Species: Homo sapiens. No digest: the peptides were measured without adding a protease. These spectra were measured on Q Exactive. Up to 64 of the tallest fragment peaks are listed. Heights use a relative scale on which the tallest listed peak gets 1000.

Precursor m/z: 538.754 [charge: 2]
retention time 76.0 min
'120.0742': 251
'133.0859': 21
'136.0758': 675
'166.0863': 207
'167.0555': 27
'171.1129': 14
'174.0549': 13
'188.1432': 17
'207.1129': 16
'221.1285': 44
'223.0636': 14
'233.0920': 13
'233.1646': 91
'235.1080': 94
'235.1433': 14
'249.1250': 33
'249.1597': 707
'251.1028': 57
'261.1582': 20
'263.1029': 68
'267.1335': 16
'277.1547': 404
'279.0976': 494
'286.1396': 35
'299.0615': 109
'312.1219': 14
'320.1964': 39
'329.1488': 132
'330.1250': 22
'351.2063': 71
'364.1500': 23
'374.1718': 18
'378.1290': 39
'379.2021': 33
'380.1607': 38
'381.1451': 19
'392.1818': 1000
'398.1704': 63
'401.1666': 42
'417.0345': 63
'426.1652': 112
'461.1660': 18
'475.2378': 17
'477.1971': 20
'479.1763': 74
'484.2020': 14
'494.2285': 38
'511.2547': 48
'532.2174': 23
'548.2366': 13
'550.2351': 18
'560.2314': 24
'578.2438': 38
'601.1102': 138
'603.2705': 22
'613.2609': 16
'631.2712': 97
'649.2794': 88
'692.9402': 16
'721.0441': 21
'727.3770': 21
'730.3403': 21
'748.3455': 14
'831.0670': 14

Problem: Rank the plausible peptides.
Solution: TFDDVAVYF
Confidence: almost certain

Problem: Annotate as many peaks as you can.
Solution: 136.0758 [immonium Y]; 166.0863 [y1]; 329.1488 [y2]; 631.2712 [b6-H2O]; 649.2794 [b6]; 479.1763 [b4]; 221.1285 [a2]; 401.1666 [int. DDVA]; 378.1290 [int. FDD]; 578.2438 [b5]; 286.1396 [int. DVA]; 249.1250 [b2]; 560.2314 [b5-H2O]; 364.1500 [b3]; 730.3403 [b7-H2O]; 477.1971 [int. FDDV]; 461.1660 [b4-H2O]; 748.3455 [b7]

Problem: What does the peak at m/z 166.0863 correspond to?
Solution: The peak at m/z 166.0863 comes from y1, that is, the last residue (F), charge 1+.

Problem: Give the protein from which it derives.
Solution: Zinc finger protein 783 (ZNF783, Q6ZMS7), residues 144 to 152.